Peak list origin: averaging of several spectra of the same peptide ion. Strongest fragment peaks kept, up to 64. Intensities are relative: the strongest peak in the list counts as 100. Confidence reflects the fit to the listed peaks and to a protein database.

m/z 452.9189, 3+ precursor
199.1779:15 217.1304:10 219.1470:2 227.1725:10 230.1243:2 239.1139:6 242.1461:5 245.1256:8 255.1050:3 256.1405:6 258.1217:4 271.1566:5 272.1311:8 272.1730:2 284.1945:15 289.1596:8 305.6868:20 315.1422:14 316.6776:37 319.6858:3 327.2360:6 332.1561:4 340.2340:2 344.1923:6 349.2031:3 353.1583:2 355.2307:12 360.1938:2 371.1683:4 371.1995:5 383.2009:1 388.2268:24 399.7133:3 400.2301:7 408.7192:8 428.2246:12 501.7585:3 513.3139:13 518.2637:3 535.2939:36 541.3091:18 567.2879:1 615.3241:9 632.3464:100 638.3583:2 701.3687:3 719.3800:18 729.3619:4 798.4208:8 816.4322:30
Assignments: 289.1596 y2 +NR, 388.2268 y3 +V, 535.2939 y4 +F, 632.3464 y5 +P, 316.6776 y5++, 719.3800 y6 +S, 360.1938 y6++, 816.4322 y7 +P, 408.7192 y7++, 501.7585 y8++ +W, 227.1725 b2 +LL, 284.1945 b3 +G, 355.2307 b4 +A, 541.3091 b5 +W, 638.3583 b6 +P, 272.1311 y2-NH3, 371.1995 y3-NH3, 518.2637 y4-NH3, 615.3241 y5-NH3, 701.3687 y6-H2O, 798.4208 y7-H2O, 399.7133 y7-H2O++, 199.1779 a2, 327.2360 a4, 513.3139 a5, 217.1304 internal PF-CO, 230.1243 internal AW-CO, 242.1461 internal LGA, 245.1256 internal PF, 258.1217 internal AW, 315.1422 internal GAW, 332.1561 internal SPF, 344.1923 internal PFV, 353.1583 internal WPS-H2O, 371.1683 internal WPS, 428.2246 internal LGAW
Likeliest peptide: LLGAWPSPFVNR
Estimated probability: 99%
PTMs: none
Formula: C65H97N17O15
Calculated monoisotopic mass: 1355.7350 Da
Explained intensity: 88%
Backbone bonds with an ion: 9 of 11
Stretches of unproven order: N11-R12

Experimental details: In terms of species, the sample is from Zea mays. Spectra were acquired by CID fragmentation.